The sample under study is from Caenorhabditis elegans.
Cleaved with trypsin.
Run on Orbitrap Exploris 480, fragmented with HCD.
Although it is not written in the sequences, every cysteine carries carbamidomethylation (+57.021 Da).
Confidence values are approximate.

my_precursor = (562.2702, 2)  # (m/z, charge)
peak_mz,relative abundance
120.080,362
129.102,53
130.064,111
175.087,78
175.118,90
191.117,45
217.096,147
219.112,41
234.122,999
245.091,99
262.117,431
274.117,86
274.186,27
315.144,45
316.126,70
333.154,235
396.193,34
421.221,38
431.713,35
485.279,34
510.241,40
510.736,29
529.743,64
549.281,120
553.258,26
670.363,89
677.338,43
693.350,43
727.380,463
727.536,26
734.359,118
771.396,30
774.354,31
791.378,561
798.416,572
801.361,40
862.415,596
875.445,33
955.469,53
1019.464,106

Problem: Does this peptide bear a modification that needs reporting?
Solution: Yes, the peptide bears oxidation on M8.

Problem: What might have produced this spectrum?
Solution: NFAGGQQM[Oxidation]VR
ID confidence: 99%
Competing matches: -

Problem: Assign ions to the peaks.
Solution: 120.08: Imm-F; 175.12: y1; 191.12: internal-FA-CO; 219.11: internal-FA; 234.12: a2; 245.09: b2-NH3; 262.12: b2; 274.19: y2; 315.14: b3-H2O; 316.13: b3-NH3; 333.15: b3; 396.19: y7++; 421.22: y3; 431.71: y8++; 485.28: y4-CH4SO; 549.28: y4; 553.26: prec-H2O++; 670.36: y6-CH4SO; 677.34: y5; 727.38: y7-CH4SO; 734.36: y6; 774.35: y7-NH3; 791.38: y7; 798.42: y8-CH4SO; 862.42: y8